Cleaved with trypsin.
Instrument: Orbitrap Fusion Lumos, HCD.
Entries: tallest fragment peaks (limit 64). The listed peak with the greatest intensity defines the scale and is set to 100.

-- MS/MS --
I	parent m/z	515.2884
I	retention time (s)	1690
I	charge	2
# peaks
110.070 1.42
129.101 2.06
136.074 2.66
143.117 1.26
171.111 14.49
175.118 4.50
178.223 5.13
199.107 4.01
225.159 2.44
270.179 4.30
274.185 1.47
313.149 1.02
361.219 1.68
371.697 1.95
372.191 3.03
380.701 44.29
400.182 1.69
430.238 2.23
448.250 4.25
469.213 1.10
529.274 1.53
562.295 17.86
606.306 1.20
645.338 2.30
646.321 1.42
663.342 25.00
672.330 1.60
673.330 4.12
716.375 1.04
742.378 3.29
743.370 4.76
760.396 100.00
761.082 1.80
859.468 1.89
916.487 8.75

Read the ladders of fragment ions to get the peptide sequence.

The 2+ precursor ion, m/z 515.2884, has neutral mass 1028.562 Da.

Reading from the C-terminal end, the y series starts at water plus a proton (19.018):
y1 175.118: +156.100 = R
y2 274.185: +99.067 = V
y3 361.219: +87.034 = S
y4 448.250: +87.031 = S
y5 562.295: +114.045 = N
y6 663.342: +101.047 = T
y7 760.396: +97.054 = P
y8 859.468: +99.072 = V
y9 916.487: +57.019 = G
From the end of the y ladder to the whole peptide (MH+): 113.08 = L/I

b series from the N-terminal end, starting value H+ (1.007):
b2 171.111: +170.104 = a gap that fits A + V, or G + L/I (order open)
b3 270.179: +99.068 = V

Match: LGVPTNSSVR, calculated mass 1028.561 Da. The ladders do not distinguish L from I.

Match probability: 99%
Marked peaks:
760.40: y7
380.70: y7(2+)
663.34: y6
562.30: y5
171.11: b2
916.49: y9
743.37: y7-NH3
175.12: y1
270.18: b3
448.25: y4
199.11: internal PT
742.38: y7-H2O
372.19: y7-NH3(2+)
645.34: y6-H2O
430.24: y8(2+)
371.70: y7-H2O(2+)
859.47: y8
400.18: internal PTNS
361.22: y3
274.19: y2
646.32: y6-NH3
143.12: a2
313.15: internal PTN